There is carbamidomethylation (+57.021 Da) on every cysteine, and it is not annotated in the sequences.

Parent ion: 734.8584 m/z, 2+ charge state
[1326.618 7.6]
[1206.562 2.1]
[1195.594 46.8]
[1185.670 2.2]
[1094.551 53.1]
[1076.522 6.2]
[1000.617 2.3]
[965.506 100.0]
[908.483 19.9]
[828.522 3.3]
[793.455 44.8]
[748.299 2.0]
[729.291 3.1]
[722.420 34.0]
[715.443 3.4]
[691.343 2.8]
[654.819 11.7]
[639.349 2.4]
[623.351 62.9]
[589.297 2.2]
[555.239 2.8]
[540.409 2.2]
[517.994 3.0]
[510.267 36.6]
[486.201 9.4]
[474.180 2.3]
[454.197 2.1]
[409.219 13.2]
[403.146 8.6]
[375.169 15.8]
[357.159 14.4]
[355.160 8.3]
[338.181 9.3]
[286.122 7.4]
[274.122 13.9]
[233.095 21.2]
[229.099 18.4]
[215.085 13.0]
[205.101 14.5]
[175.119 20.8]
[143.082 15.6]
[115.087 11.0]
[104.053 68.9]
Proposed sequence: AAMTEGDAVITAYR (99%)
Elemental formula: C62H101N17O22S
Mass error: -0.4 ppm
Matched intensity: 89%
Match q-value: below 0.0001
Observed mass: 1467.702 Da
Residues whose order the peaks leave open: none
What each peak is: 965.506 [y9], 104.053 [Imm-M], 623.351 [y5], 1094.551 [y10], 1195.594 [y11], 793.455 [y7], 510.267 [y4], 722.420 [y6], 233.095 [int. MT], 175.119 [y1], 908.483 [y8], 375.169 [b4], 143.082 [b2], 205.101 [int. MT-CO], 357.159 [b4-H2O], 274.122 [b3], 409.219 [y3], 215.085 [int. MT-H2O], 654.819 [y12-H2O 2+], 115.087 [a2], 486.201 [b5-H2O], 338.181 [y2], 403.146 [int. TEGD], 729.291 [b8-H2O], 589.297 [y11-H2O 2+]

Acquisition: Sample species: Caenorhabditis elegans. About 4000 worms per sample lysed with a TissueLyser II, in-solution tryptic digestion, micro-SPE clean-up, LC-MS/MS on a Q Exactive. Sample conditions: material: whole worms; extract: tryptic digest of worm lysate. Protease: trypsin. The spectra were recorded on Q Exactive.